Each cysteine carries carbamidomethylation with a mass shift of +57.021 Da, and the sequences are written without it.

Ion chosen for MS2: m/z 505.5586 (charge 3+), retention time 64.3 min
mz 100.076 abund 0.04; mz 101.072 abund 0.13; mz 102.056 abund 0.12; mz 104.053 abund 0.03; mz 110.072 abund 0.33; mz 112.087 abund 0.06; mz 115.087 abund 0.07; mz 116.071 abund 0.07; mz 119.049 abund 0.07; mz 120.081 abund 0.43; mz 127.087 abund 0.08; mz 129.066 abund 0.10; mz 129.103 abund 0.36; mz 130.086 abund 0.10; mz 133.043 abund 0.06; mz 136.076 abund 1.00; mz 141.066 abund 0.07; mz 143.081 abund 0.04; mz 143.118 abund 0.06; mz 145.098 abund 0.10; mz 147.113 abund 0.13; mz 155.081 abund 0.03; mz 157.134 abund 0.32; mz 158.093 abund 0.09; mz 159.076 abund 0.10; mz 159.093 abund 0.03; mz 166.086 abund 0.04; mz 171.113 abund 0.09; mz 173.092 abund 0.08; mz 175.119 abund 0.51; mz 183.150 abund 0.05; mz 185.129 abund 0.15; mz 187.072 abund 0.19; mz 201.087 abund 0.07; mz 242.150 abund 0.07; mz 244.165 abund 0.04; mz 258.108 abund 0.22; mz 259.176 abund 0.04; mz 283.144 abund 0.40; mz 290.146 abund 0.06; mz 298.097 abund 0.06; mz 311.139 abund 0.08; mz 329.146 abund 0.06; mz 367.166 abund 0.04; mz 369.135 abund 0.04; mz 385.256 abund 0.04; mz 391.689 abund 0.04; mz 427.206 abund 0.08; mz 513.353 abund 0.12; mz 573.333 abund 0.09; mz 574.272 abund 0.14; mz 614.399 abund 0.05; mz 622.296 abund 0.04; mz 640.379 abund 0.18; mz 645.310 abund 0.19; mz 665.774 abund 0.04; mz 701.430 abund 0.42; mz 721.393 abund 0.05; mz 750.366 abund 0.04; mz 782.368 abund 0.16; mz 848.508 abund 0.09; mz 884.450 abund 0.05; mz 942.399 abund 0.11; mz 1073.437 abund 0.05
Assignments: 175.119 y1 +R; 290.146 y2 +D; 427.206 y3 +H; 574.272 y4 +F; 645.310 y5 +A; 782.368 y6 +H; 391.689 y6²⁺; 942.399 y7 +C; 1073.437 y8 +M; 665.774 y11²⁺ +GEA; 185.129 b2 +IA; 242.150 b3 +G; 158.093 y1-NH3; 157.134 a2; 258.108 internal-AGE; 329.146 internal-AGEA; 369.135 internal-CHA; 102.056 imm. E; 104.053 imm. M; 110.072 imm. H; 112.087 imm. R-NH3; 120.081 imm. F; 133.043 imm. C(cam)
Candidate: IAGEAMCHAFHDR
ID confidence: 99%
Also possible: none found
Molecular formula: C63H95N21O19S2 | Calculated monoisotopic mass: 1513.6555 Da | Precursor error: -1.0 ppm | Intensity explained: 40% | Backbone bonds with an ion: 10 of 12 | Observed mass: 1513.654 Da

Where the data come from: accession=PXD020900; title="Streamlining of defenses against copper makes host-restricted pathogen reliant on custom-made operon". The specimen is from Bordetella bronchiseptica. French press lysis; ultracentrifugation into soluble and insoluble fractions; short SDS-PAGE stacking, one gel slice per sample, in-gel trypsin digestion; nanoLC C18 500 mm, 170 min gradient; Q Exactive HCD top-15 DDA. The sample: material: cells; medium: Stainer-Scholte medium. Protease for the digest: trypsin. Acquired on Q Exactive.